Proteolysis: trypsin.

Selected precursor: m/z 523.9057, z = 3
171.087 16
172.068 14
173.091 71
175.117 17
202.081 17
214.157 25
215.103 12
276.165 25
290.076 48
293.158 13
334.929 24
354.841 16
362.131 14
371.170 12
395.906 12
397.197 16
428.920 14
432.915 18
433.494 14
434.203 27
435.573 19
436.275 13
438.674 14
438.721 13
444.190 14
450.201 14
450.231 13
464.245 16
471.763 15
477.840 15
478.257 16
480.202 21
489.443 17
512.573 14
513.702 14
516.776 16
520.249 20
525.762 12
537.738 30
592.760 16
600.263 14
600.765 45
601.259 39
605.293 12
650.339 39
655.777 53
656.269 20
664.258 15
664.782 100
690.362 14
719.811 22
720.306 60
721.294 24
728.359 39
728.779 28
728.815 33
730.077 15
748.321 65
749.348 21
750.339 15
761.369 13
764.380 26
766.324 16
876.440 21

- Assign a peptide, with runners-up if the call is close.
  1) LQEC[+57.0215]YKGEQC[+57.0215]VR (95%)

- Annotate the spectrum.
  664.782 (y10^2+), 720.306 (y11-NH3^2+), 655.777 (y10-H2O^2+), 728.815 (y11^2+), 214.157 (a2), 719.811 (y11-H2O^2+), 876.440 (y7), 520.249 (y8^2+), 656.269 (y10-NH3^2+), 175.117 (y1), 600.263 (y9^2+), 438.721 (y7^2+)

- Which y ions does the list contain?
  y1, y7, y8, y9, y10 and y11.

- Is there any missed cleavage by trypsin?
  It contains 1, located after K6.